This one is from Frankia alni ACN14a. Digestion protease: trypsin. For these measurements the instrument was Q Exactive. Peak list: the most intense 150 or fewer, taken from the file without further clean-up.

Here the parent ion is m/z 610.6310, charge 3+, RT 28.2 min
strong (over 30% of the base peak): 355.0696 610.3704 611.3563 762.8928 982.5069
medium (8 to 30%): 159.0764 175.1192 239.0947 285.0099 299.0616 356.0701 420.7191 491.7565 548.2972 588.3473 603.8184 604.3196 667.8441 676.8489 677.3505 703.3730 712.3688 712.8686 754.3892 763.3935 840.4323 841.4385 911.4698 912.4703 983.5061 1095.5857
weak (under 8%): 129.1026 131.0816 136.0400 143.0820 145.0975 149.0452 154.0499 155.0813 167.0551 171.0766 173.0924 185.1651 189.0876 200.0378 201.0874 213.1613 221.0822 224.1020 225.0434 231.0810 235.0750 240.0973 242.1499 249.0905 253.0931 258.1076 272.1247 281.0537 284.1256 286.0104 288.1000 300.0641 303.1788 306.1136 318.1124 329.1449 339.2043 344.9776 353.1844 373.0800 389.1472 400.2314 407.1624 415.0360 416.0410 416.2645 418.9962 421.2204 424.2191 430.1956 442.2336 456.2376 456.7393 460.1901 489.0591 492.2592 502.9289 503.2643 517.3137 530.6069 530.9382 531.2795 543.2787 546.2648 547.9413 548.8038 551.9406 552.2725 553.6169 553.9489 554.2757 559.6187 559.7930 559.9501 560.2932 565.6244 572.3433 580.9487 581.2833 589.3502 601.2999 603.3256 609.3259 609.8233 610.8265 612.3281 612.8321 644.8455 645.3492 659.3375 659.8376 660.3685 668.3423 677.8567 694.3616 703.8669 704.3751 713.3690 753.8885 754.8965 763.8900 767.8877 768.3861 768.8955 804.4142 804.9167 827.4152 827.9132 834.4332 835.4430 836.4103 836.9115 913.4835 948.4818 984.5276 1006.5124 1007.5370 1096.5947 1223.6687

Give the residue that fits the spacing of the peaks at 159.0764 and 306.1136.
The difference is 147.0372, which corresponds to methionine (M) with oxidation, residue mass 147.0354.

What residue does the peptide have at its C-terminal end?
Arginine [R].

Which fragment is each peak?
131.08: a2; 143.08: internal AA; 145.10: internal TA-CO; 155.08: internal TA-H2O; 159.08: b2; 173.09: internal TA; 175.12: y1; 201.09: internal AE; 231.08: internal M(ox)T-H2O; 235.08: internal SM(ox); 240.10: internal EQ-H2O; 242.15: internal QL; 249.09: internal M(ox)T; 253.09: internal HD; 258.11: internal EQ; 288.10: b3-H2O; 303.18: y2; 306.11: b3; 329.14: internal AEQ; 389.15: b4-H2O; 407.16: b4; 416.26: y3; 420.72: y7++; 421.22: y7++ isotope; 430.20: internal TAEQ; 456.24: y8++; 456.74: y8++ isotope; 460.19: b5-H2O; 491.76: y9++; 492.26: y9++ isotope; 517.31: y4; 548.30: y10++; 548.80: y10++ isotope; 588.35: y5; 589.35: y5 isotope; 603.33: y11-H2O++; 603.82: y11-NH3++; 604.32: y11-NH3++ isotope; 612.33: y11++; 612.83: y11++ isotope; 667.84: y12-H2O++; 668.34: y12-H2O++ isotope; 676.85: y12++; 677.35: y12++ isotope; 677.86: y12++ 2nd isotope; 703.37: y6; 704.38: y6 isotope; 712.37: y13++; 712.87: y13++ isotope; 713.37: y13++ 2nd isotope; 753.89: y14-H2O++; 754.39: y14-H2O++ isotope; 754.90: y14-H2O++ 2nd isotope; 762.89: y14++; 763.39: y14++ isotope; 763.89: y14++ 2nd isotope; 804.41: y15-CH4SO++; 804.92: y15-CH4SO++ isotope; 836.41: y15++; 836.91: y15++ isotope; 840.43: y7; 841.44: y7 isotope; 911.47: y8; 912.47: y8 isotope; 982.51: y9; 983.51: y9 isotope; 1095.59: y10; 1096.59: y10 isotope

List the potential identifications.
ASM(ox)TAEQLAAHDATLQR
Match confidence: secure, 99%
Alternative assignments: n/a

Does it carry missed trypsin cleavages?
Zero.